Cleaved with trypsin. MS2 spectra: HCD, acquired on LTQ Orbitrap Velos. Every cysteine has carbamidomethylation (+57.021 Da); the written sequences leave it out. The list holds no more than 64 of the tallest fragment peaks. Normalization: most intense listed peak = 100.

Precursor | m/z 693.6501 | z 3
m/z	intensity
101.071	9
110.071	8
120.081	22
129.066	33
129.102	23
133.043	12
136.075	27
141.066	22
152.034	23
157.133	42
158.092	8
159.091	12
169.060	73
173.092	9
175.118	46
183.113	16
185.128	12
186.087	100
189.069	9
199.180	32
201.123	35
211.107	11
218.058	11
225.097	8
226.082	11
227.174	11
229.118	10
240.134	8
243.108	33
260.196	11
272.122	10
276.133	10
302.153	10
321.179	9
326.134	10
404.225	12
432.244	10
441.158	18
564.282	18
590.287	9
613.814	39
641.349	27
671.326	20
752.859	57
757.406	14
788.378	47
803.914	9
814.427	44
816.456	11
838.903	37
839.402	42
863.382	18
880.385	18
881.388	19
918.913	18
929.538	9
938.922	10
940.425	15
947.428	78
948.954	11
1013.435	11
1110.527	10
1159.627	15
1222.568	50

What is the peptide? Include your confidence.
GQGCTAYDVAVNSDFYRR (high)

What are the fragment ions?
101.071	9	immonium Q
110.071	8	unknown
120.081	22	immonium F
129.066	33	unknown
129.102	23	unknown
133.043	12	immonium C(cam)
136.075	27	immonium Y
141.066	22	unknown
152.034	23	unknown
157.133	42	unknown
158.092	8	a2
159.091	12	unknown
169.060	73	b2-NH3
173.092	9	int TA
175.118	46	y1
183.113	16	unknown
185.128	12	unknown
186.087	100	b2
189.069	9	unknown
199.180	32	unknown
201.123	35	unknown
211.107	11	unknown
218.058	11	int GC
225.097	8	b3-H2O
226.082	11	b3-NH3
227.174	11	unknown
229.118	10	unknown
240.134	8	unknown
243.108	33	b3
260.196	11	unknown
272.122	10	unknown
276.133	10	unknown
302.153	10	unknown
321.179	9	y4 2+
326.134	10	unknown
404.225	12	unknown
432.244	10	unknown
441.158	18	unknown
564.282	18	y9 2+
590.287	9	unknown
613.814	39	y10 2+
641.349	27	y4
671.326	20	y11 2+
752.859	57	y12 2+
757.406	14	unknown
788.378	47	y13 2+
803.914	9	unknown
814.427	44	unknown
816.456	11	unknown
838.903	37	y14 2+
839.402	42	y14 2+ isotope
863.382	18	unknown
880.385	18	unknown
881.388	19	unknown
918.913	18	y15 2+
929.538	9	unknown
938.922	10	y16-NH3 2+
940.425	15	y7-NH3
947.428	78	y16 2+
948.954	11	unknown
1013.435	11	unknown
1110.527	10	y9-NH3
1159.627	15	unknown
1222.568	50	unknown
Probably co-isolated: AIGDVFQKPYVSGEADAASR, charge 3, m/z 694.34; its peaks: b2 185.13, y4 404.23, y6 590.29, y9 863.38, y12 1222.57